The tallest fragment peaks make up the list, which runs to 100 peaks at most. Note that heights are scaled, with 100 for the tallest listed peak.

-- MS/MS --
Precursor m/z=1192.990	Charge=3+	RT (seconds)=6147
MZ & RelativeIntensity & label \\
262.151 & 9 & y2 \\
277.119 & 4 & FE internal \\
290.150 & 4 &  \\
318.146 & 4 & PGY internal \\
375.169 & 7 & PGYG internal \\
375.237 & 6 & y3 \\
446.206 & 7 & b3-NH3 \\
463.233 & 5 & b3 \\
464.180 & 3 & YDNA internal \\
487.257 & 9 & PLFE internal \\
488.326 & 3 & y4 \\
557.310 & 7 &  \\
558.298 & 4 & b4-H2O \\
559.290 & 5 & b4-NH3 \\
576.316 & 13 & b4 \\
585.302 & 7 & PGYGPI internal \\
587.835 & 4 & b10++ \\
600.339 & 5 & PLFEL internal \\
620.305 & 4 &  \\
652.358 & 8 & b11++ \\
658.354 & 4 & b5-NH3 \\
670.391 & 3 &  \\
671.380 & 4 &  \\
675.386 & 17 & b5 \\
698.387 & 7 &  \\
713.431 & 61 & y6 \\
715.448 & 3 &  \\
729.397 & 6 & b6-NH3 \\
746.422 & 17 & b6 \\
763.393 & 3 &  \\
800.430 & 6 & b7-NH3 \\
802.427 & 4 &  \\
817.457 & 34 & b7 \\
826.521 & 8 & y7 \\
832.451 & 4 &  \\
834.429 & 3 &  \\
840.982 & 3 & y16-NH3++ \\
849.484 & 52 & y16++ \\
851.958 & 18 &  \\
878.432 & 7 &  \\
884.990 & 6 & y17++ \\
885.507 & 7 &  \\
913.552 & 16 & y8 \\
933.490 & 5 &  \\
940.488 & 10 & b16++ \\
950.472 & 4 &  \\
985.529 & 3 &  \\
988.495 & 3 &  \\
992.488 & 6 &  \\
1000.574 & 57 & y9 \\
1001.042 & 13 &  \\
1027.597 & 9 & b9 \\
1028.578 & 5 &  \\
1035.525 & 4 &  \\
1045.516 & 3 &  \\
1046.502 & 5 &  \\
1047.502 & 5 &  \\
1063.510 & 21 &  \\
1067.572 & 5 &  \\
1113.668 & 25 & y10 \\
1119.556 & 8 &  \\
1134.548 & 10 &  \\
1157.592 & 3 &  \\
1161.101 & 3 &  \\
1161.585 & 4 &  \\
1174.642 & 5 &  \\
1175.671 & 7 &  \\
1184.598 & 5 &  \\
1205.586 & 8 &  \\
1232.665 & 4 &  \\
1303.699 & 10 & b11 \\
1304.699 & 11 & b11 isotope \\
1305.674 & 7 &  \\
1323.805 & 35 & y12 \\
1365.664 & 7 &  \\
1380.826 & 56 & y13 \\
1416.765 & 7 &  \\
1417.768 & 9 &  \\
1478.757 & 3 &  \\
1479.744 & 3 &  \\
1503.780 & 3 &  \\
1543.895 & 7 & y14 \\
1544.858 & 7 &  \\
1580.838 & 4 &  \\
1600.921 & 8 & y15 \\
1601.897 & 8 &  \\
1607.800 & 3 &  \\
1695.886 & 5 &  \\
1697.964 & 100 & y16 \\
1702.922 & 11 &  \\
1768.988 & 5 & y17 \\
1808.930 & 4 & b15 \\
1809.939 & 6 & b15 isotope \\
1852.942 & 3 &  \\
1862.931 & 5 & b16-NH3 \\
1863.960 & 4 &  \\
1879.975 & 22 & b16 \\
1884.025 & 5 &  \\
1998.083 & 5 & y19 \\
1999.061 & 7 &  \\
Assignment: NYK(cam)LVAAPLFELYDNAPGYGPIISSLPQLLSR [0.20] / (cam)-NYKLVAAPLFELYDNAPGYGPIISSLPQLLSR [0.15]
The doubt is over which residue is modified.
Neutral mass: 3575.948 Da

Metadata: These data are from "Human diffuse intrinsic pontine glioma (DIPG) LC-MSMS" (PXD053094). Sample organism: Homo sapiens. Sample details: material: anti-Flag immunoprecipitate from whole-cell lysate; extract: Flag affinity pull-down, SDS-PAGE gel bands. Proteolytic enzyme: trypsin. Setup: Q Exactive HF, HCD.